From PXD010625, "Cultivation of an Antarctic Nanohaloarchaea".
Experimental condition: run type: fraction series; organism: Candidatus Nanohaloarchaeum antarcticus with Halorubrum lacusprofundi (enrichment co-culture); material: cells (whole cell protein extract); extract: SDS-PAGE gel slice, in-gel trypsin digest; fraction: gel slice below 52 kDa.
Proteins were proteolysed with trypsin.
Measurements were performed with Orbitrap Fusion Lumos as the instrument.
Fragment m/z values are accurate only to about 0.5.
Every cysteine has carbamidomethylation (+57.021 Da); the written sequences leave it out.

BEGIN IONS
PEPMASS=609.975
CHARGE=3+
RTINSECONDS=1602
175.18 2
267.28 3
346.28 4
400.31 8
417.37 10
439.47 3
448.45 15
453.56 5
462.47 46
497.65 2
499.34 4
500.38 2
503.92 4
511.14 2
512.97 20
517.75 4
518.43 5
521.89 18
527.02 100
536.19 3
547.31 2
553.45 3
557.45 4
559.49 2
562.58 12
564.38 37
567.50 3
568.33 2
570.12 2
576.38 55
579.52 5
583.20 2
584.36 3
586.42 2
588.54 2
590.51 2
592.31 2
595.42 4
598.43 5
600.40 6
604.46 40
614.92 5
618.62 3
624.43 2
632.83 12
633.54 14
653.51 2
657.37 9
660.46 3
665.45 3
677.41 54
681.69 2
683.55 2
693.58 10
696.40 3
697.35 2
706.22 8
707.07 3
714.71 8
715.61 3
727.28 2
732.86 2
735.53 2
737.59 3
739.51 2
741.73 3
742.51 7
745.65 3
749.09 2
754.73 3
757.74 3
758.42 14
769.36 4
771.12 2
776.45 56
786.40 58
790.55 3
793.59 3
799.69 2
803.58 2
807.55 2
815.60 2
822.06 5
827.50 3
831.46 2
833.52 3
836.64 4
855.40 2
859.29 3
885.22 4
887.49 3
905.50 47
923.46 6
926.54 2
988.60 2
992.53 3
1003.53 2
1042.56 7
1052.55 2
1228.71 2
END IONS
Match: RAGDVTGEHEVLFAGNR
Confidence in the match: 0.99
Bonds covered: 13 of 16; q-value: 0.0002; Order not fixed by the main ion series: A2-D4, G15-N16
Peak identities:
175.18  y1
346.28  y3
400.31  b4
417.37  y4
462.47  b9++
499.34  b5
512.97  y9-H2O++
521.89  y9++
527.02  b10++
547.31  y5-NH3
564.38  y5
576.38  b11++
600.40  b6
614.92  y11++
632.83  b12++
657.37  b7
665.45  y12++
677.41  y6
706.22  b13++ or y13-H2O++
758.42  y7-H2O
776.45  y7
786.40  b8
836.64  y16++
905.50  y8
923.46  b9
1042.56  y9
1052.55  b10
1228.71  y11